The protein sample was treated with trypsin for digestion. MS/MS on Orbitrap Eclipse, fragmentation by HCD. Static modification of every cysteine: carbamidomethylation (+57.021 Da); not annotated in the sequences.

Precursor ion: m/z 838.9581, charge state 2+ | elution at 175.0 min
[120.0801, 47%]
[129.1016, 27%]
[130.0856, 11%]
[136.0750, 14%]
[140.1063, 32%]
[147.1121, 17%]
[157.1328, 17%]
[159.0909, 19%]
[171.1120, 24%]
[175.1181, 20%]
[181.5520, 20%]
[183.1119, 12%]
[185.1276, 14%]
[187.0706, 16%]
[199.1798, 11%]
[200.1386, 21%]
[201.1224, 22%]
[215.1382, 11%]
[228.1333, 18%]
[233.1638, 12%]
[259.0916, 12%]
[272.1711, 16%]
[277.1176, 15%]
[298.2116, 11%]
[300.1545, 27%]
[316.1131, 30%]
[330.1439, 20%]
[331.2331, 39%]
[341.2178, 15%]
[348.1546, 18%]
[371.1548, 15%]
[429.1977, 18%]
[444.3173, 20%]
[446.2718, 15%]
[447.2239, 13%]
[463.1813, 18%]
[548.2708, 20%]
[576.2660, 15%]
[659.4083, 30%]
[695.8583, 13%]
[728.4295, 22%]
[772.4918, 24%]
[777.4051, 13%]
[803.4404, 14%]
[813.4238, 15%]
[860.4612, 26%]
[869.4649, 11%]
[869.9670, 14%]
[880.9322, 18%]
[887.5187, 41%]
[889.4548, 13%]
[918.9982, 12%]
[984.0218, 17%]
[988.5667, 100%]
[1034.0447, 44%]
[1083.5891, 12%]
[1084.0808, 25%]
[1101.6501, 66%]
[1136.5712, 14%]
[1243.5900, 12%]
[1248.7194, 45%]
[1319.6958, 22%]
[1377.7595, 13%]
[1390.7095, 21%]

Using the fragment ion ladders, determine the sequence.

The precursor m/z of 838.9581 at charge 2+ translates to a neutral mass of 1675.902 Da.

y ladder, starting at 19.018 for water plus a proton, read from the C-terminus:
y1 147.1121: +128.0943 = K
y ion 331.2331: +184.1210 = a gap, perhaps A + L/I
y ion 444.3173: +113.0842 = L/I
y ion 659.4083: +215.0910 = a gap, perhaps N + T, or Q + S
y ion 772.4918: +113.0835 = L/I
y ion 887.5187: +115.0269 = D
y ion 988.5667: +101.0480 = T
y ion 1101.6501: +113.0834 = L/I
y ion 1248.7194: +147.0693 = F
y ion 1377.7595: +129.0401 = E
Last y -> MH+ (whole peptide): 299.15 = a gap, perhaps L/I + W

From a start of one proton (1.007), the b ions read from the N-terminal end:
b2 171.1120: +170.1047 = a gap, perhaps A + V, or G + L/I
b3 300.1545: +129.0425 = E
b4 429.1977: +129.0432 = E
b5 576.2660: +147.0683 = F

These singly charged ions give only part of the sequence: [170.1047 Da]EEFLTDL[215.0910 Da]L[184.1210 Da]K. L is written for L/I.

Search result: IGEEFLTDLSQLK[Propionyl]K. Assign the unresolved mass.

Gap 170.1047 -> IG (170.106)
Gap 215.0910 -> SQ (215.091)
Gap 184.1210 -> K[Propionyl] (184.121)
The peptide's calculated mass is 1675.903 Da.

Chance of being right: 0.90
Identified fragments: 988.5667 [y8], 1101.6501 [y9], 120.0801 [F immonium], 1248.7194 [y10], 887.5187 [y7], 331.2331 [y2], 316.1131 [internal GEE], 659.4083 [y5], 300.1545 [b3], 129.1016 [y1-18], 171.1120 [b2], 772.4918 [y6], 444.3173 [y3], 548.2708 [a5], 463.1813 [internal GEEF], 429.1977 [b4], 147.1121 [y1], 576.2660 [b5], 1377.7595 [y11], 130.0856 [y1-17]